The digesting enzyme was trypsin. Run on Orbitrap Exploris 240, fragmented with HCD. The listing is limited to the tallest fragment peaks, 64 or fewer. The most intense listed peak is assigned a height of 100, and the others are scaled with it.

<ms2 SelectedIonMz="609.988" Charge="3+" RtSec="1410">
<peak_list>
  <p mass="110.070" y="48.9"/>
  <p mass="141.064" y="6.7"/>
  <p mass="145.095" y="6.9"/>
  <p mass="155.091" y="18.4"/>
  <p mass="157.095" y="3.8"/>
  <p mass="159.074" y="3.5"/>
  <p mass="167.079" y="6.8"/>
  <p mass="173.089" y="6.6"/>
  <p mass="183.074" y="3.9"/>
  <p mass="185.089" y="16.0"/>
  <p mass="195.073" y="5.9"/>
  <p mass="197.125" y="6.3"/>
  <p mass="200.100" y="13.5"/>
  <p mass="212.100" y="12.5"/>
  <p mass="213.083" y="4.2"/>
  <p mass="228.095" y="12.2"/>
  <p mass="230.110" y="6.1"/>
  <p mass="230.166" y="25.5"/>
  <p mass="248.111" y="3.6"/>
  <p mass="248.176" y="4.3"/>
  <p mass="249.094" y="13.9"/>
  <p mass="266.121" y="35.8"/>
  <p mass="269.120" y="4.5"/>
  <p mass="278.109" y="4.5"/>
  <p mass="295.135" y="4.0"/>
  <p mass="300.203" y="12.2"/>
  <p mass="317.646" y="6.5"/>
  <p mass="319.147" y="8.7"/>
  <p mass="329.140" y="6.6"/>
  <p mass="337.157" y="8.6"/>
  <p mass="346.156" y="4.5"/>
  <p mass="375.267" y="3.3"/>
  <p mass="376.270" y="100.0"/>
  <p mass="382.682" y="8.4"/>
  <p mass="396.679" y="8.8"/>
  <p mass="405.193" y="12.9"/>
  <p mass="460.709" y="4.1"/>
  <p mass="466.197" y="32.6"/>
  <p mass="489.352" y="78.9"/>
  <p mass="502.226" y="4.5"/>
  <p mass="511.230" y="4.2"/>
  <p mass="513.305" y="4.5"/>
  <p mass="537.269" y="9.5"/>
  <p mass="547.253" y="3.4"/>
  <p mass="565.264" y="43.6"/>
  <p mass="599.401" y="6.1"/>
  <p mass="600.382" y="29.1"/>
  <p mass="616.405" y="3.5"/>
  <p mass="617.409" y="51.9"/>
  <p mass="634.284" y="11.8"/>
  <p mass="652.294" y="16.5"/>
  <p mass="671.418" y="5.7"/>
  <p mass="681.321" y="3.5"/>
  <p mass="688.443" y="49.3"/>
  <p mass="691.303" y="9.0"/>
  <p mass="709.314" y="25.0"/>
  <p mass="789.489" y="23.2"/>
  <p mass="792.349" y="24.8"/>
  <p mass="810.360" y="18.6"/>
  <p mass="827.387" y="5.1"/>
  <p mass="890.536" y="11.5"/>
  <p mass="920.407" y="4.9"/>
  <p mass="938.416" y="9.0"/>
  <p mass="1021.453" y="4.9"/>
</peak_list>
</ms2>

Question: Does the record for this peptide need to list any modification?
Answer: Yes. What should be reported: a TMT 6/10/11-plex tag on K15.

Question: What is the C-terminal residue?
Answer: Lysine, i.e. K.

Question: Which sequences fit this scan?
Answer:
1. HQAEVSGTQTTAQLK(+229.16) - almost certain, 99%

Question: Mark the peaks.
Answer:
376.270,y1
489.352,y2
617.409,y3
688.443,y4
789.489,y5
890.536,y6
266.121,b2
337.157,b3
466.197,b4
565.264,b5
652.294,b6
709.314,b7
810.360,b8
938.416,b9
599.401,y3-18
600.382,y3-17
671.418,y4-17
248.111,b2-18
249.094,b2-17
319.147,b3-18
547.253,b5-18
634.284,b6-18
317.646,b6-18(2+)
691.303,b7-18
346.156,b7-18(2+)
792.349,b8-18
396.679,b8-18(2+)
920.407,b9-18
460.709,b9-18(2+)
1021.453,b10-18
511.230,b10-18(2+)
537.269,a5
681.321,a7
141.064,int. GT-18
145.095,int. TA-28
159.074,int. GT
173.089,int. TA
200.100,int. QA
212.100,int. TQ-18
230.110,int. TQ
329.140,int. QAE
110.070,immonium H
230.166,cleaved tag

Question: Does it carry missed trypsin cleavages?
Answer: There are none.

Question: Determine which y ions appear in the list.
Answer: y1, y2, y3, y4, y5 and y6.

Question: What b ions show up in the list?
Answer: b2, b3, b4, b5, b6, b7, b8 and b9.

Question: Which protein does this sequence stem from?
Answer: Neuronal cell adhesion molecule (Nrcam, Q810U4), residues 690 to 704.